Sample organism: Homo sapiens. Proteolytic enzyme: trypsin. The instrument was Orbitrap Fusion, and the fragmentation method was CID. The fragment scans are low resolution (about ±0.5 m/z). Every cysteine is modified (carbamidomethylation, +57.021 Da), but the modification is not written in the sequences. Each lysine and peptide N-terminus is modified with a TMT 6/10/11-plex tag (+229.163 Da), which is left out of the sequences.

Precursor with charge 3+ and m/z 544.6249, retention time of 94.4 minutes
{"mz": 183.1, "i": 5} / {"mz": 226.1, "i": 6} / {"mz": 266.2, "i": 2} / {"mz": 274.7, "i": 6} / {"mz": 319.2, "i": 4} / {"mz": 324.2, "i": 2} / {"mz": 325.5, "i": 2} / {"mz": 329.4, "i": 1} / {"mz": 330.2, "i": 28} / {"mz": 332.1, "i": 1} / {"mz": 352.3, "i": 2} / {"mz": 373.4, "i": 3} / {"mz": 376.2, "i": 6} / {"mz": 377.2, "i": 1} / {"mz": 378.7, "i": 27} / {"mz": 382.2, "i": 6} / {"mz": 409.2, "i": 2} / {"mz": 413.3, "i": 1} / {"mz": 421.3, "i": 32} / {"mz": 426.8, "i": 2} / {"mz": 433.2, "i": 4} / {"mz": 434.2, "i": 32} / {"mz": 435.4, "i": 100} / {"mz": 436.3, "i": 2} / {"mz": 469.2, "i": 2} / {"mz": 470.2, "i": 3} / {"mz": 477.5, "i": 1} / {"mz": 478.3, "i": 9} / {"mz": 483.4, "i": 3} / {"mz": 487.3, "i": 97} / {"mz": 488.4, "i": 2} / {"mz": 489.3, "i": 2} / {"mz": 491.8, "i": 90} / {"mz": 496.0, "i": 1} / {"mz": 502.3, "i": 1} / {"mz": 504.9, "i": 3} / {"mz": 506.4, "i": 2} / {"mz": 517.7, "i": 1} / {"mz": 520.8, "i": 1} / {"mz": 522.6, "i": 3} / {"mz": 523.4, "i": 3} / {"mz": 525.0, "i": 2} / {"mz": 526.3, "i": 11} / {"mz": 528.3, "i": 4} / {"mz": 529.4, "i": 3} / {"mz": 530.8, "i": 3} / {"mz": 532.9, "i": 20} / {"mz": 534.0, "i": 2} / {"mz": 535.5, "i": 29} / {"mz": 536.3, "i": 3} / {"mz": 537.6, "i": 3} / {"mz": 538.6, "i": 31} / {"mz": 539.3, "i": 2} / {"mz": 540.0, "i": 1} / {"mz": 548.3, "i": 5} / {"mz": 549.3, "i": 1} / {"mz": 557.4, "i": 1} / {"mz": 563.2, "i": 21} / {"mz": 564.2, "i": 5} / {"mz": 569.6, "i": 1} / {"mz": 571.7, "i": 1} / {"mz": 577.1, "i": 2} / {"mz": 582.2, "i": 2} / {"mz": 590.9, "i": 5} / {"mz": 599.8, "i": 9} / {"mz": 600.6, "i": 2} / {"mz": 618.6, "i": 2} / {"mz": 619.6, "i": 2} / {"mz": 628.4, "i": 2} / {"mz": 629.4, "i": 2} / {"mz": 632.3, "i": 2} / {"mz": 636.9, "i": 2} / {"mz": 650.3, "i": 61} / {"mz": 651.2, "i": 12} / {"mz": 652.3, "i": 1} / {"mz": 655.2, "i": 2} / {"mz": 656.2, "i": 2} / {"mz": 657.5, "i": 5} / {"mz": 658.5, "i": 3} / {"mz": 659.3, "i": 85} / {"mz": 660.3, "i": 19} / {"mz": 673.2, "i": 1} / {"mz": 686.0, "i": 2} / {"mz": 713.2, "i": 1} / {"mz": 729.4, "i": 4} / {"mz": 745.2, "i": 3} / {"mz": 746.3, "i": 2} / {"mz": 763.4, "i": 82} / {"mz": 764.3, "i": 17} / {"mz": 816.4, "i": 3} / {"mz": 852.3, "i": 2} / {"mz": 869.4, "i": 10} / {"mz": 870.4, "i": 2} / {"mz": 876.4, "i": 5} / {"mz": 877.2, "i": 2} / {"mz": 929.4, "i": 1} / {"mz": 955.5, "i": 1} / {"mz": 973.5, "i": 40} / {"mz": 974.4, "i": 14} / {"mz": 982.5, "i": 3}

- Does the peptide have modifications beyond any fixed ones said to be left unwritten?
  No modifications to list.

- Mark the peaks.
  y3 +GSR 319.2, y5 +ED 563.2, y6 +S 650.3, y7 +L 763.4, y7++ 382.2, y8 +I 876.4, y9 +P 973.5, y9++ 487.3, b4 659.3, b4++ 330.2, b5++ +P 378.7, b6 +I 869.4, b6++ 435.4, b7 +L 982.5, b7++ 491.8, b8++ +S 535.5, b10++ +ED 657.5, b12++ +GS 729.4, y9-H2O++ 478.3, b8-H2O++ 526.3, y4 or b2 434.2, y11++ or b9++ 599.8, prec-H2O+++ 538.6, y5 13C 564.2, y6 13C 651.2, b4 13C 660.3, y7 13C 764.3, b6 13C 870.4, y8 13C 877.2, y9 13C 974.4

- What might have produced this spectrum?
  GFPQPILSEDGSR - 0.99

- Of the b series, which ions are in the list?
  b4, b5, b6, b7, b8, b10 and b12.

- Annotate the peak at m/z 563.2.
  m/z 563.2: y5, the last 5 residues (EDGSR), charge 1+.